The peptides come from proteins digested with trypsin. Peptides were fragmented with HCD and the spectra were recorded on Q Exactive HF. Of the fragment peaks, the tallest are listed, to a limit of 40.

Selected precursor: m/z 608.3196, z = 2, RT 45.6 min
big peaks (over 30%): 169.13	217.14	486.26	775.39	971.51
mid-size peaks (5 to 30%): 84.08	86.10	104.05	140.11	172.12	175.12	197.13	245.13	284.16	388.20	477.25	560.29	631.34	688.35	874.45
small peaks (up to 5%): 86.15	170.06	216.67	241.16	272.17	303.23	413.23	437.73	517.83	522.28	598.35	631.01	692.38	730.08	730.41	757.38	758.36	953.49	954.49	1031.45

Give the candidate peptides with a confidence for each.
MLPVSGAFHTR
Reliability: confident

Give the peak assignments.
| m/z | ion |
|---|---|
| 775.39 | y7 |
| 486.26 | y9++ |
| 971.51 | y9 |
| 169.13 | internal PV-CO |
| 217.14 | a2 |
| 197.13 | internal PV |
| 874.45 | y8 |
| 688.35 | y6 |
| 388.20 | y7++ |
| 245.13 | b2 |
| 477.25 | y9-H2O++ |
| 175.12 | y1 |
| 560.29 | y4 |
| 86.10 | Imm-L/I |
| 104.05 | Imm-M |
| 284.16 | internal PVS |
| 413.23 | y3 |
| 437.73 | y8++ |
| 758.36 | y7-NH3 |
| 954.49 | y9-H2O 13C |
| 757.38 | y7-H2O |
| 953.49 | y9-H2O |